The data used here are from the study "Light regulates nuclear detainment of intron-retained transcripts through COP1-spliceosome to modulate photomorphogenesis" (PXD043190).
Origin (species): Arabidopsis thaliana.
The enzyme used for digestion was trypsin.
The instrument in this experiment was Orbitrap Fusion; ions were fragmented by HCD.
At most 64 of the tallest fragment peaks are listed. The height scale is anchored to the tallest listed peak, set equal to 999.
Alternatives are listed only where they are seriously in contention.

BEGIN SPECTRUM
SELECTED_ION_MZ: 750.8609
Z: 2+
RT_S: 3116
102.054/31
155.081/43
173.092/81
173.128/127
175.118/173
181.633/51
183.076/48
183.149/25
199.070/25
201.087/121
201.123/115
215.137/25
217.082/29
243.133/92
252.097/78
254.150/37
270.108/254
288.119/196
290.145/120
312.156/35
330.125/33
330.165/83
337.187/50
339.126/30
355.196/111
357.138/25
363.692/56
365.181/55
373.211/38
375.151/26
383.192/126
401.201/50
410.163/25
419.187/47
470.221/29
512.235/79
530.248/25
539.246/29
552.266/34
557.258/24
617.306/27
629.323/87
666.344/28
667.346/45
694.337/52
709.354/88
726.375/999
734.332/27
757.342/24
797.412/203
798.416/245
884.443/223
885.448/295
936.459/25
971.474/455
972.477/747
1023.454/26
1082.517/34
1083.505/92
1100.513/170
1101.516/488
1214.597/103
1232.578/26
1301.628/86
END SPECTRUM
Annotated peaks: y1 at 175.12; y2 at 290.15; y3 at 419.19; y5 at 629.32; y6 at 726.38; y7 at 797.41; y8 at 884.44; y9 at 971.47; y10 at 1100.51; b2 at 201.09; b3 at 288.12; b4 at 401.20; b5 at 530.25; y6-NH3 at 709.35; b2-H2O at 183.08; b3-H2O at 270.11; b4-H2O at 383.19; b5-H2O at 512.24; a1 at 102.05; a2 at 173.09; int SL-CO at 173.13; int ES-H2O at 199.07; int SL at 201.12; int LE-CO at 215.14; int ES at 217.08; int LE at 243.13; int SLE-H2O at 312.16; int SLE at 330.17; int ESSA at 375.15; int PPLED at 552.27
Assignment: EASLESSAPPLEDR - 99%
Mods: none; Chemical formula: C62H101N17O26; Precursor mass error: -2.1 ppm; Intensity explained: 57%; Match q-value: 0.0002; Order not fixed by the main ion series: E1-A2, P10-L11